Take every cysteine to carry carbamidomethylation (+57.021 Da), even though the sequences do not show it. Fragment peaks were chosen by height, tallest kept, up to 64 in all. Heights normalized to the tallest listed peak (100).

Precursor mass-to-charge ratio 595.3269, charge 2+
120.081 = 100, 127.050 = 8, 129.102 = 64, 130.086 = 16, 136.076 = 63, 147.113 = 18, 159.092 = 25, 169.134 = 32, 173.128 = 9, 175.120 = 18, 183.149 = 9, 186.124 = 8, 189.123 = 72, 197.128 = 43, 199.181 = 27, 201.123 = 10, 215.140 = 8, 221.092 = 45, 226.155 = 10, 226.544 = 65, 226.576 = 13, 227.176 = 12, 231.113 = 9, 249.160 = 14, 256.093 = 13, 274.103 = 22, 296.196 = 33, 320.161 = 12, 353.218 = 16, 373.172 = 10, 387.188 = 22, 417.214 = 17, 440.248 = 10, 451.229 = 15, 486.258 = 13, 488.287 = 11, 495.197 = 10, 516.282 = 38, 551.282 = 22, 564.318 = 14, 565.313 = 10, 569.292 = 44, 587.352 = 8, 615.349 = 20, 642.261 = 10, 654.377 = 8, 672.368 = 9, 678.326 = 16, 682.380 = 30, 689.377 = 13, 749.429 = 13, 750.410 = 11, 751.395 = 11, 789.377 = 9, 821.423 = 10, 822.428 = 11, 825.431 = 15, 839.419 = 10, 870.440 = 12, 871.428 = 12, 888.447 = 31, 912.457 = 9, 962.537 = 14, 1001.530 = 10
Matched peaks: 189.123 y2+, 136.076 imm(Y), 221.092 b2+, 569.292 int PVVGSE, 516.282 b5+, 296.196 int VPV, 888.447 b9+, 274.103 int GSE, 387.188 int GSEI, 615.349 b6+, 417.214 b4+, 353.218 int GVPV, 256.093 int GSE-H2O, 870.440 b9-H2O+, 320.161 b3+, 488.287 a5+, 1001.530 b10+, 373.172 int VGSE, 440.248 int PVVGS, 672.368 b7+, 587.352 a6+
ID: YGVPVVGSEIIG
Posterior probability: 99%
Elemental formula: C55H88N12O17
Calculated monoisotopic mass: 1188.6390 Da
Mass error: +0.2 ppm
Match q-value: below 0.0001
Termini: one end was not made by the enzyme

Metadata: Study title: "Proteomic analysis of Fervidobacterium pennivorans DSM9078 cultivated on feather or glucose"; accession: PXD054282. The material is from Fervidobacterium pennivorans DSM 9078. Sample conditions: strain: DSM 9078; genome: CP003260. Protein digestion was performed with trypsin. Instrument = Orbitrap Exploris 480.